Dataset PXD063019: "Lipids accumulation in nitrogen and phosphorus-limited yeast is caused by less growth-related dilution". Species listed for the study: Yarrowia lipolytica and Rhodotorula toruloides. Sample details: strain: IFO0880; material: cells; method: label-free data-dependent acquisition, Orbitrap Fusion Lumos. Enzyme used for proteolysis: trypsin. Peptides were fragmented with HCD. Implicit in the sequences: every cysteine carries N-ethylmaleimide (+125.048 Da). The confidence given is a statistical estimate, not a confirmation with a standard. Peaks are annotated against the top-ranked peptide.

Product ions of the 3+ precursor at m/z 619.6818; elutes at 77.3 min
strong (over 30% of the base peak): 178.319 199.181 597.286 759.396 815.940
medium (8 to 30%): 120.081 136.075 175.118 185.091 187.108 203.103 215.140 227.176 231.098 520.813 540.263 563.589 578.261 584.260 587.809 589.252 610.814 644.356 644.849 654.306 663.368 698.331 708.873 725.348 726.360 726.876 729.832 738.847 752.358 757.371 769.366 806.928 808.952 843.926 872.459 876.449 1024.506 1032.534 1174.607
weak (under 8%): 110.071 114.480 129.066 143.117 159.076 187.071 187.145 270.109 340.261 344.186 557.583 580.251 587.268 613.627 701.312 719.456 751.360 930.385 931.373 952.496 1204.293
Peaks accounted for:
- y15++, 815.940
- a2, 199.181
- y14++, 759.396
- b2, 227.176
- y12++, 644.356
- y13++, 708.873
- y9, 1032.534
- y11++, 587.809
- y7, 876.449
- y11, 1174.607
- y15-H2O++, 806.928
- b3, 340.261
Proposed sequence: LILTELAAGVTEEDVRK, probability 90%
Modifications: none; Calculated monoisotopic mass: 1856.0255 Da; Intensity explained: 34%; Bonds covered: 7 of 16; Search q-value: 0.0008; Neutral mass: 1856.024 Da